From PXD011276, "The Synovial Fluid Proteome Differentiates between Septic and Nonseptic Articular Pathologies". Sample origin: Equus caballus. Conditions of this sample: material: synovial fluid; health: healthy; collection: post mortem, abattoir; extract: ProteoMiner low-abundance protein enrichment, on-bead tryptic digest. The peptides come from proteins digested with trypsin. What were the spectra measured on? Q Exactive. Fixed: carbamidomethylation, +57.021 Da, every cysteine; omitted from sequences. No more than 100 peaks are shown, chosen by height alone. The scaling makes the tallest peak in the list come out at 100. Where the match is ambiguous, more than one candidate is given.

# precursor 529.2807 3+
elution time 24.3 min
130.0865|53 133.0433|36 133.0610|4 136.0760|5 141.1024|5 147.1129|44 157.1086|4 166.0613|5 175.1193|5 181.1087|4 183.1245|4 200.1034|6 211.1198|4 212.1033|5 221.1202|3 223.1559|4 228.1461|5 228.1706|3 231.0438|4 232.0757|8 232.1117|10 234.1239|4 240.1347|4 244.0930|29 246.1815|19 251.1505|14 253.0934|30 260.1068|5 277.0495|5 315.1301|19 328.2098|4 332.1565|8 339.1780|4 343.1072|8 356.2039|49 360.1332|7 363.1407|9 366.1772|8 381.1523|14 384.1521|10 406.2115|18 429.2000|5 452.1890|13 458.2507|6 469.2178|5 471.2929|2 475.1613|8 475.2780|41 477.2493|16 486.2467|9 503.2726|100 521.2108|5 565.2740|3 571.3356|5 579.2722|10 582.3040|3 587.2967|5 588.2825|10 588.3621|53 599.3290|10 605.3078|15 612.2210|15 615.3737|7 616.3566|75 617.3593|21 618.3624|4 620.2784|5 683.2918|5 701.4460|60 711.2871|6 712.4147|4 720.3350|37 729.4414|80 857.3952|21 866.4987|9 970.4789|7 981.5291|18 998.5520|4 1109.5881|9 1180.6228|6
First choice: RAQFILHDQACVK, 0.99
Modifications: only the fixed ones; Mass error: +0.5 ppm; Intensity explained: 85%; Bond coverage: 11 of 12; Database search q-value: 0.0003; Source protein: Complement C3 (C3, F7BTW7); Position in protein: 709-721; Precursor neutral mass: 1584.820 Da; Order not shown by the fragments: R1-A2
Fragment matches: 147.1129: y1+ | 246.1815: y2+ | 406.2115: y3+ | 477.2493: y4+ | 605.3078: y5+ | 720.3350: y6+ | 857.3952: y7+ | 429.2000: y7++ | 970.4789: y8+ | 228.1461: b2+ | 356.2039: b3+ | 503.2726: b4+ | 616.3566: b5+ | 729.4414: b6+ | 866.4987: b7+ | 981.5291: b8+ | 1109.5881: b9+ | 1180.6228: b10+ | 130.0865: y1-NH3+ | 228.1706: y2-H2O+ | 588.2825: y5-NH3+ | 211.1198: b2-NH3+ | 339.1780: b3-NH3+ | 486.2467: b4-NH3+ | 599.3290: b5-NH3+ | 712.4147: b6-NH3+ | 582.3040: b10-NH3++ | 328.2098: a3+ | 475.2780: a4+ | 588.3621: a5+ | 701.4460: a6+ | 200.1034: internal-AQ | 223.1559: internal-LH-CO | 232.0757: internal-AC | 232.1117: internal-CV-CO | 244.0930: internal-DQ | 251.1505: internal-LH | 253.0934: internal-HD | 260.1068: internal-CV | 315.1301: internal-DQA | 360.1332: internal-QAC | 366.1772: internal-LHD | 381.1523: internal-HDQ | 452.1890: internal-HDQA | 475.1613: internal-DQAC | 133.0433: immonium C(cam) | 617.3593: b5+ isotope | 618.3624: b5+ 2nd isotope